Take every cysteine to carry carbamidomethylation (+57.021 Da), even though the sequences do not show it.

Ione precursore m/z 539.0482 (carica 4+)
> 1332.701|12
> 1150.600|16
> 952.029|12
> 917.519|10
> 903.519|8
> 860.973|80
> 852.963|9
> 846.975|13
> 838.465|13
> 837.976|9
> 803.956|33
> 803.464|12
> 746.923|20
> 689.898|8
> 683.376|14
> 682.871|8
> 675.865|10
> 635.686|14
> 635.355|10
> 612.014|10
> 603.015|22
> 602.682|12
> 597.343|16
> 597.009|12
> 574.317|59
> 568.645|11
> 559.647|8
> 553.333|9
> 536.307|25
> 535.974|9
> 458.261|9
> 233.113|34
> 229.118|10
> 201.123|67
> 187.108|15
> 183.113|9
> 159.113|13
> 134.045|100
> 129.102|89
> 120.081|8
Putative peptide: DIKTLPKKRTYFDNLSVD
Match probability: 0.90
Also possible: none
Mass error: +5.0 ppm
Intensity explained: 57%
Bonds covered: 7 of 17
From protein: Kinesin-like protein KIF20B isoform X1 (LOC113499871, A0A7E5W7P1)
Location: 1044-1061
Protein's organism: Trichoplusia ni
Precursor neutral mass: 2152.164 Da
Residues whose order the peaks leave open: D1-I2, K3-T4, L5-D13
Identified fragments: 120.081: imm F; 134.045: y(1)+; 159.113: int. SV-CO; 187.108: int. SV; 201.123: a(2)+; 229.118: b(2)+; 233.113: y(2)+; 458.261: b(4)+; 536.307: b(13)+++; 553.333: b(5)-H2O+; 574.317: b(14)+++; 612.014: b(15)+++; 803.956: b(13)++; 860.973: b(14)++; 917.519: b(15)++; 952.029: b(16)-H2O++

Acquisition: The biological source of the sample is Trichoplusia ni. The sample: strain: High Five cells; material: purified recombinant human UBR4/KCMF1/CALM1 complex with copurified insect proteins; extract: HisTrap affinity and size-exclusion purification. The protein sample was treated with Asp-N for digestion. Instrument and fragmentation method: Orbitrap Exploris 480, HCD.